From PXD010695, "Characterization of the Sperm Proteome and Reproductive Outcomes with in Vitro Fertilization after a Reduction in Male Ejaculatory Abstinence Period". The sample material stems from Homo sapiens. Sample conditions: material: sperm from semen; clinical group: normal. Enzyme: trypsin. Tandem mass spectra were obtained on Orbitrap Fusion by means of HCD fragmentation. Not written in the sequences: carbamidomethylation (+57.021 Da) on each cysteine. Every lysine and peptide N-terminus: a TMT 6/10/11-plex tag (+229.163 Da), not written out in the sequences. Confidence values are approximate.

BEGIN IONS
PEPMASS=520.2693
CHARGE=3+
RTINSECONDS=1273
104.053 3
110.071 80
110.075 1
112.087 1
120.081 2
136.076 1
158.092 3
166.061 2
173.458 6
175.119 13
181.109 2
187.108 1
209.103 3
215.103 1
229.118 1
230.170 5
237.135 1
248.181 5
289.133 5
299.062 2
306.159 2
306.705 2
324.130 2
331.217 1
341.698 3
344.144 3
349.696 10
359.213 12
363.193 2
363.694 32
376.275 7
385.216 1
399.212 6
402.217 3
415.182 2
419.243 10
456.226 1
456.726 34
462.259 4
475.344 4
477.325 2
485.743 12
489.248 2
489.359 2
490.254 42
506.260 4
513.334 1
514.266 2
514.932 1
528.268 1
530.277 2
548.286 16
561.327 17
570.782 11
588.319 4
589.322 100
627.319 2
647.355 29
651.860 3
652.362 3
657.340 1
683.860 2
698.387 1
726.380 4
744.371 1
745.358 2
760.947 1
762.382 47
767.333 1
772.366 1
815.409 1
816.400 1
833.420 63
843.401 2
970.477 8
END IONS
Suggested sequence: EMVHADVELMR 0.99
Modifications: only the fixed ones
Molecular formula: C63[13C]4H112N17[15N]O20S2
Calculated monoisotopic mass: 1557.7846 Da
Error: +0.9 ppm
Bonds covered: 10 of 10
Protein match: GDP-mannose 4,6 dehydratase (GMDS, O60547)
Protein's organism: Homo sapiens
Neutral mass: 1557.786 Da
Peak annotations: 589.32 [b3] | 110.07 [imm. H] | 833.42 [y7] | 762.38 [y6] | 490.25 [b2] | 456.73 [b6++] | 363.69 [b4++] | 647.36 [y5] | 561.33 [a3] | 548.29 [y4] | 175.12 [y1] | 485.74 [y8++] | 359.21 [b1] | 570.78 [b8++] | 419.24 [y3] | 970.48 [y8] | 399.21 [b5++] | 230.17 [whole tag] | 289.13 [y2-NH3] | 506.26 [b7++] | 462.26 [a2] | 726.38 [b4] | 209.10 [internal HA] | 402.22 [y3-NH3] | 104.05 [imm. M] | 158.09 [y1-NH3] | 344.14 [internal DVE] | 306.16 [y2] | 514.27 [precursor-H2O+++] | 745.36 [y6-NH3] | 627.32 [b9++] | 324.13 [internal HAD] | 181.11 [internal HA-CO] | 415.18 [internal ADVE] | 530.28 [y4-H2O] | 229.12 [internal VE] | 815.41 [y7-H2O] | 215.10 [internal DV] | 187.11 [internal DV-CO] | 112.09 [imm. R-NH3] | 331.22 [a1] | 744.37 [y6-H2O] | 698.39 [a4] | 237.14 [internal VH]